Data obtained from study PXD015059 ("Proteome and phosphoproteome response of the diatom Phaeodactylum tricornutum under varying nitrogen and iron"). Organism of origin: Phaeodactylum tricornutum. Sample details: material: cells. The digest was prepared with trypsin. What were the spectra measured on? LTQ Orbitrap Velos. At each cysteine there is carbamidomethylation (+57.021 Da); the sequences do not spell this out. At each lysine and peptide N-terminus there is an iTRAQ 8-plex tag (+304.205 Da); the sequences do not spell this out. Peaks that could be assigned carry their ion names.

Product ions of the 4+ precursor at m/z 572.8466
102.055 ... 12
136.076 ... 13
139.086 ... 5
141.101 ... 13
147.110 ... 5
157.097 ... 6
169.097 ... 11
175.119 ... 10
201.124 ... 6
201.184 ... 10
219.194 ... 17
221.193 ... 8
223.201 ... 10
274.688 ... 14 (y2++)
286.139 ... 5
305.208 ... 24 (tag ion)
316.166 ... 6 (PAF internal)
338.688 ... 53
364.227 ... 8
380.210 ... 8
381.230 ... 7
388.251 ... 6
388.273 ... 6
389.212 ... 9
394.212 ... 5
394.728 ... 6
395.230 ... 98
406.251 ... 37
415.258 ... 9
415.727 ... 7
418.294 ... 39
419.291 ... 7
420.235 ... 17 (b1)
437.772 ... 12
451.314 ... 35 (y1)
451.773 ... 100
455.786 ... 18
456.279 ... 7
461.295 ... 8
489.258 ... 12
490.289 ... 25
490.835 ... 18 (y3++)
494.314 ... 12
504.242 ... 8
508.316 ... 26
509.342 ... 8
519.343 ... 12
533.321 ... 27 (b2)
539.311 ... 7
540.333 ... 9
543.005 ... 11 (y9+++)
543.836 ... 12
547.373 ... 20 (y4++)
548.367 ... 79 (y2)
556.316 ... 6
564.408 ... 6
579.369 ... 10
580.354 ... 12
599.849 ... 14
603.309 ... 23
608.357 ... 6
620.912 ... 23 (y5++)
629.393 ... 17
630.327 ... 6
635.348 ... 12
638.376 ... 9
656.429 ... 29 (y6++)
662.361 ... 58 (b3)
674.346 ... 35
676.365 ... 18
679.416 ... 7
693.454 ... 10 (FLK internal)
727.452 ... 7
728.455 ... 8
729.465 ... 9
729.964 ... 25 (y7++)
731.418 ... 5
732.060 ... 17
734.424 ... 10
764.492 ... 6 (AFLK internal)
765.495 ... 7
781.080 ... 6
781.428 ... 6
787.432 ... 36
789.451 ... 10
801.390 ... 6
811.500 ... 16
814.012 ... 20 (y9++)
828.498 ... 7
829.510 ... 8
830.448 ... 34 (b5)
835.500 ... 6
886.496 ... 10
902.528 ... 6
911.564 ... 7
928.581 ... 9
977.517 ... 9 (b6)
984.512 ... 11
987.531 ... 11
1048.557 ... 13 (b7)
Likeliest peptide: DLQ(deam)PAFAFLKPK
Chance of being right: 99%
Precursor mass error: -5.9 ppm
Cleavages seen: 10 of 11
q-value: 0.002
Measured neutral mass: 2287.357 Da
Stretches of unproven order: P4-A5